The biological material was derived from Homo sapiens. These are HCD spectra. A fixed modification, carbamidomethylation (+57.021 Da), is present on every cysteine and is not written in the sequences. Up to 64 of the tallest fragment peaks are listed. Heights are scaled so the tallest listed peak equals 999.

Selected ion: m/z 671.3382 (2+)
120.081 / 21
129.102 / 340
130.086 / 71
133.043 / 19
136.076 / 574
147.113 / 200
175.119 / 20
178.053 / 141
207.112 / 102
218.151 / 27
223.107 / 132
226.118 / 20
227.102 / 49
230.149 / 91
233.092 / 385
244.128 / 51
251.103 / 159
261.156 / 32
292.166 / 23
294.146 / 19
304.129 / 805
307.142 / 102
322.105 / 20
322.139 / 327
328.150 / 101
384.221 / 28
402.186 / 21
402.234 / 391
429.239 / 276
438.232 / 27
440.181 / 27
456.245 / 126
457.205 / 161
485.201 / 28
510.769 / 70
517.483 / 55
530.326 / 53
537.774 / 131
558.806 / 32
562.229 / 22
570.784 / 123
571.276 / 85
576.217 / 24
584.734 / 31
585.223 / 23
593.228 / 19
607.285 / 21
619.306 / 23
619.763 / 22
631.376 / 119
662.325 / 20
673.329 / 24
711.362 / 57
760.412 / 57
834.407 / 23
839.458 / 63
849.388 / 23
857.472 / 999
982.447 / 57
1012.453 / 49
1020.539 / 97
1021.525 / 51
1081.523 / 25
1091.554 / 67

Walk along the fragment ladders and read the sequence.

The precursor m/z of 671.3382 at charge 2+ translates to a neutral mass of 1340.662 Da.

With water plus a proton (19.018) as the starting point, the y ladder from the C-terminus reads:
y1 147.113: +128.095 = K
y2 218.151: +71.038 = A
y4 402.234: +184.083 = a gap consistent with P + S
y5 530.326: +128.092 = K
y6 631.376: +101.050 = T
y7 760.412: +129.036 = E
y8 857.472: +97.060 = P
y9 1020.539: +163.067 = Y
Remainder from the last y ion to MH+: 321.13 = a stretch of undetermined residues

b ladder, read from the N-terminal end, beginning with a proton (1.007):
b2 251.103: +250.096 = a gap consistent with S + Y
b3 322.139: +71.036 = A
b4 485.201: +163.062 = Y

Reading, N- to C-terminus: <gap 250.096>AYPETK<gap 184.083>AK (unresolved stretches are given as masses).

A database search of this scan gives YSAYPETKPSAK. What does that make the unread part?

Gap 250.096 -> YS (250.095)
Gap 184.083 -> PS (184.085)
The peptide's calculated mass is 1340.661 Da.

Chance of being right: 0.99
Peaks accounted for: 147.113 -> y1; 218.151 -> y2; 402.234 -> y4; 530.326 -> y5; 631.376 -> y6; 760.412 -> y7; 857.472 -> y8; 429.239 -> y8++; 1020.539 -> y9; 510.769 -> y9++; 251.103 -> b2; 322.139 -> b3; 485.201 -> b4; 129.102 -> y1-H2O; 130.086 -> y1-NH3; 384.221 -> y4-H2O; 839.458 -> y8-H2O; 537.774 -> y10-NH3++; 233.092 -> b2-H2O; 304.129 -> b3-H2O; 223.107 -> a2; 294.146 -> a3; 457.205 -> a4; 662.325 -> p-H2O++; 227.102 -> internal-PE; 230.149 -> internal-TK; 328.150 -> internal-PET; 456.245 -> internal-PETK; 136.076 -> imm(Y)